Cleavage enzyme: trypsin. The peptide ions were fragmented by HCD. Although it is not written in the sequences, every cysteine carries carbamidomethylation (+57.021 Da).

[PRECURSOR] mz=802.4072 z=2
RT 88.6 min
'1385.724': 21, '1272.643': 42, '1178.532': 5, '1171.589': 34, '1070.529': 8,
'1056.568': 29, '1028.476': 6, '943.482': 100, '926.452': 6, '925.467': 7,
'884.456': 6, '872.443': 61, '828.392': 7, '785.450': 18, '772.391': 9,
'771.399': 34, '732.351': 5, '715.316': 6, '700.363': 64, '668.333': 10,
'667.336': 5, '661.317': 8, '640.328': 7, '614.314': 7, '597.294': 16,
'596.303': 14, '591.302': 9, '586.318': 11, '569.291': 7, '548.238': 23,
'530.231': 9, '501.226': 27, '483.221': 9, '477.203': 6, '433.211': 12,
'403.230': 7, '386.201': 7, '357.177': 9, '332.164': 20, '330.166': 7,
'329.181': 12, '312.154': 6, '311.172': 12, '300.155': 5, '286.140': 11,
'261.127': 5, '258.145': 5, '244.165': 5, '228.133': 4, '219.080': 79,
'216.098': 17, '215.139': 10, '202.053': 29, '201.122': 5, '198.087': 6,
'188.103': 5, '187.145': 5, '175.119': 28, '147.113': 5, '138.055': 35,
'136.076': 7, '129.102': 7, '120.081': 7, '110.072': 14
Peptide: AM(ox)ITDIATAPAEIDR
ID confidence: 0.99
Mods: oxidation on M2
Molecular formula: C67H114N18O25S
Intensity explained: 62%
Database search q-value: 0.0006
Observed mass: 1602.800 Da
Peptide ends: one end was not made by the enzyme
Residues the ladder does not order: A1-M2, P10-E12, I13-D14
Ions assigned: 943.48 y9; 219.08 b2; 700.36 y6; 872.44 y8; 1272.64 y12; 1171.59 y11; 771.40 y7; 1056.57 y10; 175.12 y1; 548.24 b5; 1385.72 y13; 332.16 b3; 433.21 b4; 215.14 internal IT; 530.23 b5-H2O; 661.32 b6; 330.17 internal ITD; 403.23 y3; 925.47 y9-H2O; 386.20 y7^2+; 477.20 internal M(ox)ITD; 312.15 internal ITD-H2O; 926.45 y9-NH3; 300.16 internal DIA; 187.15 internal IT-CO; 261.13 internal M(ox)I